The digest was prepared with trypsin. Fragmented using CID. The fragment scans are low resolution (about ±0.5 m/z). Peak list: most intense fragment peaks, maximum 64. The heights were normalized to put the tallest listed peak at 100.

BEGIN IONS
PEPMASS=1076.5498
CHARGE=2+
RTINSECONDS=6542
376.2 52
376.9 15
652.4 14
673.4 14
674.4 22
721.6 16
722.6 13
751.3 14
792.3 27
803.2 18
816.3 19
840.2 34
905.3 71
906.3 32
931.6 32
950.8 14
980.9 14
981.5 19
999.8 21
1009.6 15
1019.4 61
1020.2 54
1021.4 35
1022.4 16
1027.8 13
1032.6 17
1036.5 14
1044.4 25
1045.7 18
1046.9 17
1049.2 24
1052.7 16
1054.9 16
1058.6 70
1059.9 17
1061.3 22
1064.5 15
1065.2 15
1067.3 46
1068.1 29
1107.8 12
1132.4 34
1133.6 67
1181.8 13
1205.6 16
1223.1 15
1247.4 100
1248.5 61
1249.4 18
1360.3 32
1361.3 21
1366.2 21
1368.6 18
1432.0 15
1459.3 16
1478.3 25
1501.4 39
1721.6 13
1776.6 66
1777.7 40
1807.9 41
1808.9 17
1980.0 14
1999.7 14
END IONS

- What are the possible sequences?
  [TMT6plex]-DSLEETDIDIATEDK[TMT6plex]
Confidence in the match: high
Runners-up: -

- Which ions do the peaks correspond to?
  y1 376.2
b4 674.4
y5 792.3
b5 803.2
y6 905.3
y6 M+1 906.3
b7 1019.4
precursor-H2O++ 1067.3
b8 1132.4
y8 1133.6
b9 1247.4
y9 1248.5
y9 M+1 1249.4
b10 1360.3
b10 M+1 1361.3
b14 1776.6
b14 M+1 1777.7
y14 1807.9
y14 M+1 1808.9